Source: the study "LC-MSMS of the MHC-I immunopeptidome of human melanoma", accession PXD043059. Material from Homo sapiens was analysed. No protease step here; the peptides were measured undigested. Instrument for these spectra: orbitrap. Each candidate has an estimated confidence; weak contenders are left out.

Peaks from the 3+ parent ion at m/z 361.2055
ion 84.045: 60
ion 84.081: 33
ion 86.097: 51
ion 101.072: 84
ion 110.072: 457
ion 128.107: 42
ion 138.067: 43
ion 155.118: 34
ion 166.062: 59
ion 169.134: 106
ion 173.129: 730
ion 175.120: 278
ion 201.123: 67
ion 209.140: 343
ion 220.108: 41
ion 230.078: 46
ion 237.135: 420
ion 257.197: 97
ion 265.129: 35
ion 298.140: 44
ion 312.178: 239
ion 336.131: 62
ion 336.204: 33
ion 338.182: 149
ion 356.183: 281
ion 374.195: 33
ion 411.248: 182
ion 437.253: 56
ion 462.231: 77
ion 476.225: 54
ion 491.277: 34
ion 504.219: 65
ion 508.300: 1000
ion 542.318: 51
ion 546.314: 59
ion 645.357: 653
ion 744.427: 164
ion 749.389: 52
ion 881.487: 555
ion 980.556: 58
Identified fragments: 110.072 [immonium H], 173.129 [a2], 175.120 [y1], 201.123 [b2], 209.140 [int(VH-CO)], 237.135 [int(VH)], 312.178 [y2], 336.204 [int(VHV)], 338.182 [b3], 374.195 [int(HVH)], 411.248 [y3], 437.253 [b4], 491.277 [y4-NH3], 508.300 [y4], 645.357 [y5], 744.427 [y6], 881.487 [y7], 980.556 [y8]
Best candidate: TVHVHPVHR (99%)
PTMs: none; Monoisotopic mass: 1080.5941 Da; Precursor error: +0.5 ppm; Intensity explained: 79%; Cleavages seen: 8 of 8; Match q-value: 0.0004; From protein: WD repeat-containing protein 76 (WDR76, Q9H967); Residues: 453-461; Observed mass: 1080.595 Da; Order not shown by the fragments: none